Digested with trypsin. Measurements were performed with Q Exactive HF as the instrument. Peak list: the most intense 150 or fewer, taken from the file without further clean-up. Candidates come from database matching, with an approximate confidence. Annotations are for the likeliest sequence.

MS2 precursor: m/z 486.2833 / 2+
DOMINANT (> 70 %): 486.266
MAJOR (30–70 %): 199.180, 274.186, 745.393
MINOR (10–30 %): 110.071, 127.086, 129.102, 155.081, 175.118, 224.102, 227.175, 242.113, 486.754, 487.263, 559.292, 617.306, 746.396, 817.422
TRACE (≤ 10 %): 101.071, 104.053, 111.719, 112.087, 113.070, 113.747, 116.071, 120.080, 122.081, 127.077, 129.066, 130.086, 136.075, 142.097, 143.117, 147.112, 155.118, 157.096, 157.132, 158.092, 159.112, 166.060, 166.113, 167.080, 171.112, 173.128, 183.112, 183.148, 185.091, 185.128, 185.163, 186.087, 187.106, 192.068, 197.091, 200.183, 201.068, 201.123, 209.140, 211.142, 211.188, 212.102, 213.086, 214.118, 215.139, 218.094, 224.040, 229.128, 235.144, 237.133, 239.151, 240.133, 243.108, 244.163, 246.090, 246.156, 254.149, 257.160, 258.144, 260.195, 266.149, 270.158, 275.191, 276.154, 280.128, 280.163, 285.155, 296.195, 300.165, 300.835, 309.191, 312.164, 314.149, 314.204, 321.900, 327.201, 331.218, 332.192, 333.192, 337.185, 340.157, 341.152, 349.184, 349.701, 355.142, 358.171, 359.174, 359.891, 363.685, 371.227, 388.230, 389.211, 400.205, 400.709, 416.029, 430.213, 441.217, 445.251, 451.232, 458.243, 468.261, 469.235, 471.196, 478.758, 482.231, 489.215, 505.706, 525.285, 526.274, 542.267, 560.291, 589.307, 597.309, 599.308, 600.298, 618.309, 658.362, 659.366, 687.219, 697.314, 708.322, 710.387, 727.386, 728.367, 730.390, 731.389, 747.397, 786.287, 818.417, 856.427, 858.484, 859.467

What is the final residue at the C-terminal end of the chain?
Arginine (R).

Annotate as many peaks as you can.
y1 175.118, y2 246.156, y4 388.230, y5 445.251, y6 559.292, y7 658.362, y8 745.393, y9 858.484, b2 227.175, b3 314.204, y1-NH3 158.092, y2-NH3 229.128, y3-NH3 300.165, y6-NH3 542.267, y8-H2O 727.386, y8-NH3 728.367, b3-H2O 296.195, a2 199.180, int AAA 214.118, int NGA 243.108, int SVNG 358.171, imm R-NH3 112.087, a2 13C 200.183, y6 13C 560.291, y7 13C 659.366, y8 13C 746.396, y8 13C2 747.397

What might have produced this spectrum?
#1 IISVNGAAAR 99%
Likely interfering peptide: GPSIMPGGQK/2 at m/z 486.25, with y1 147.112, b2 155.081, b3 242.113, y3 332.192, y4 389.211, y5 486.266, y6 617.306, y7 730.390, y8 817.422